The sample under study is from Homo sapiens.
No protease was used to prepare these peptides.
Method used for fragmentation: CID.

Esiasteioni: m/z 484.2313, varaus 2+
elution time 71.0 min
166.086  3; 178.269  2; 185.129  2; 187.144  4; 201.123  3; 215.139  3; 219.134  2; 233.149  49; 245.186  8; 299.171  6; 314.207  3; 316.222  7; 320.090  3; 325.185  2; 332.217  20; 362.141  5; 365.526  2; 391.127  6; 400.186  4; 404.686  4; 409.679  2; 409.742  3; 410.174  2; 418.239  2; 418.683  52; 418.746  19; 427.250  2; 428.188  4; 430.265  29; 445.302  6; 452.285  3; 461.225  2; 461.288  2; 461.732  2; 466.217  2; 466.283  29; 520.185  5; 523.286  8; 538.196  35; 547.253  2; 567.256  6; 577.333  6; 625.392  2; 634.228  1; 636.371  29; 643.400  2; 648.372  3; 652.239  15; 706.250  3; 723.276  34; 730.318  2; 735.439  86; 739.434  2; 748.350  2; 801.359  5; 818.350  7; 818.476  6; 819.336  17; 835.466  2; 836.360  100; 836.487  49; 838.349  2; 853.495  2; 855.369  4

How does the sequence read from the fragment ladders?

The precursor ion at m/z 484.2313 carries charge 2+, so its neutral mass is 966.448 Da.

y fragments, read from the C-terminus, starting with one water and one proton (19.018):
y2 245.186: +226.168 = a mass that would fit L/I + L/I
y3 316.222: +71.036 = A
y4 430.265: +114.043 = N
y5 577.333: +147.068 = F
y6 648.372: +71.039 = A
MH+ minus the last y ion: 319.08 = a stretch of undetermined residues

The b series is read from the N-terminus and starts from a proton (1.007):
b 320.090: +319.083 = a stretch of undetermined residues
b 391.127: +71.037 = A
b 538.196: +147.069 = F
b 652.239: +114.043 = N
b 723.276: +71.037 = A
b 836.360: +113.084 = L/I
Difference between MH+ less water and the last b ion: 113.08 = L/I

So far the sequence reads <319.083>AFNALL, with masses in place of the unread parts. Each L may be isoleucine.

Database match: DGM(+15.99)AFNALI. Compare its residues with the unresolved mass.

319.083 Da is DGM(+15.99), whose residues add up to 319.084.
Whole peptide: calculated 966.448 Da, measured 966.448.

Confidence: 99%
Fragment matches: y2 = 245.186, int NAL = 299.171, y3 = 316.222, b3 = 320.090, b4 = 391.127, y4 = 430.265, b5-H2O = 520.185, b5 = 538.196, y5 = 577.333, b6-H2O = 634.228, y6 = 648.372, b6 = 652.239, b7-NH3 = 706.250, b7 = 723.276, b8-H2O = 818.350, b8-NH3 = 819.336, b8 = 836.360
Likely interfering peptide: LPNPTLVTI/2 at m/z 484.29, with y2 = 233.149, b3 = 325.185, y3 = 332.217, y4 = 445.302, b5 = 523.286, b6 = 636.371, y6 = 643.400, b7 = 735.439, b8 = 836.487